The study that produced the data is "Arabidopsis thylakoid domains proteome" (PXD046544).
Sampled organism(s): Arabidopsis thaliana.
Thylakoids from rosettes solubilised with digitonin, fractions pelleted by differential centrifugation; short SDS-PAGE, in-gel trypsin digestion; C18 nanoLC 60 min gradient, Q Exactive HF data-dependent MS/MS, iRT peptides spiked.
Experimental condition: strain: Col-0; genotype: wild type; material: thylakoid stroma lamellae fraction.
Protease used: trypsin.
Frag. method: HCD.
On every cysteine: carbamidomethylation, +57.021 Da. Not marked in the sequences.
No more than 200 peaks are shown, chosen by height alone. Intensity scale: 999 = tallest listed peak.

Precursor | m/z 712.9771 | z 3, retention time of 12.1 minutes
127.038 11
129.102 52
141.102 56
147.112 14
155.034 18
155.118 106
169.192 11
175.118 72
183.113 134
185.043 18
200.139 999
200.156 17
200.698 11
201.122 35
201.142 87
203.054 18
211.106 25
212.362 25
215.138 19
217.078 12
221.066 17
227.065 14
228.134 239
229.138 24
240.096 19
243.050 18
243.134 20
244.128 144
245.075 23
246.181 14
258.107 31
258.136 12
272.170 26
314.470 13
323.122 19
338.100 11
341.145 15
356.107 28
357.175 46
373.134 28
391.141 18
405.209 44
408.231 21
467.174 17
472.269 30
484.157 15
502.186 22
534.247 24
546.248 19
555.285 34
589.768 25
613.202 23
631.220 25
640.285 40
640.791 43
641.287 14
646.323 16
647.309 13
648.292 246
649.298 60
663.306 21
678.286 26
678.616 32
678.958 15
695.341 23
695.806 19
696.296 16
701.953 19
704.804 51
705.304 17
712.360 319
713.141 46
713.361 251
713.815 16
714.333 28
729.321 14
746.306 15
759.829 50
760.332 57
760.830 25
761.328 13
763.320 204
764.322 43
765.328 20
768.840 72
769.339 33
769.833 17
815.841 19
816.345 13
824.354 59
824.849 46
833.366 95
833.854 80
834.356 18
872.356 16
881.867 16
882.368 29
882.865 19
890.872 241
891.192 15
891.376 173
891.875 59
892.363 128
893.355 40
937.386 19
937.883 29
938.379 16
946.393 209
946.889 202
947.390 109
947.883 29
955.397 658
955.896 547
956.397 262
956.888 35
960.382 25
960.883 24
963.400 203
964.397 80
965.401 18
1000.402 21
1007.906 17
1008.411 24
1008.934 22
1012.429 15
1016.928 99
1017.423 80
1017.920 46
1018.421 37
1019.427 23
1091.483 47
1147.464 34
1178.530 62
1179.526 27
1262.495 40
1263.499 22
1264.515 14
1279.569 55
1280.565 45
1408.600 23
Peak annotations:
175.118  y1
405.209  y3
534.247  y4
648.292  y5
763.320  y6
892.363  y7
963.400  y8
1091.483  y9
546.248  y9²⁺
1178.530  y10
589.768  y10²⁺
1279.569  y11
640.285  y11²⁺
1408.600  y12
704.804  y12²⁺
768.840  y13²⁺
833.366  y14²⁺
890.872  y15²⁺
955.397  y16²⁺
228.134  b2
357.175  b3
695.806  y12-H2O²⁺
696.296  y12-NH3²⁺
759.829  y13-H2O²⁺
760.332  y13-NH3²⁺
824.354  y14-H2O²⁺
881.867  y15-H2O²⁺
882.368  y15-NH3²⁺
946.393  y16-H2O²⁺
211.106  b2-NH3
200.139  a2
215.138  internal IE-CO
227.065  internal ED-H2O
240.096  internal EQ-H2O
243.134  internal IE
245.075  internal ED
258.107  internal EQ
373.134  internal DEQ
229.138  b2 iso1
640.791  y11²⁺ iso1
641.287  y11²⁺ iso2
649.298  y5 iso1
705.304  y12²⁺ iso1
760.830  y13-NH3²⁺ iso1
761.328  y13-NH3²⁺ iso2
764.322  y6 iso1
765.328  y6 iso2
769.339  y13²⁺ iso1
769.833  y13²⁺ iso2
824.849  y14-H2O²⁺ iso1
882.865  y15-NH3²⁺ iso1
891.376  y15²⁺ iso1
891.875  y15²⁺ iso2
946.889  y16-H2O²⁺ iso1
947.390  y16-H2O²⁺ iso2
955.896  y16²⁺ iso1
956.397  y16²⁺ iso2
964.397  y8 iso1
965.401  y8 iso2
1179.526  y10 iso1
1280.565  y11 iso1
Top candidate: NIEDEQETSKAEN(deam)NETER (confident)
Modified residues: deamidation on N13 | Chemical formula: C83H133N25O41 | Share of listed intensity explained: 68% | Bonds covered: 15 of 17 | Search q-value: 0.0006 | Neutral mass: 2135.909 Da | Residues the ladder does not order: N1-I2, T16-E17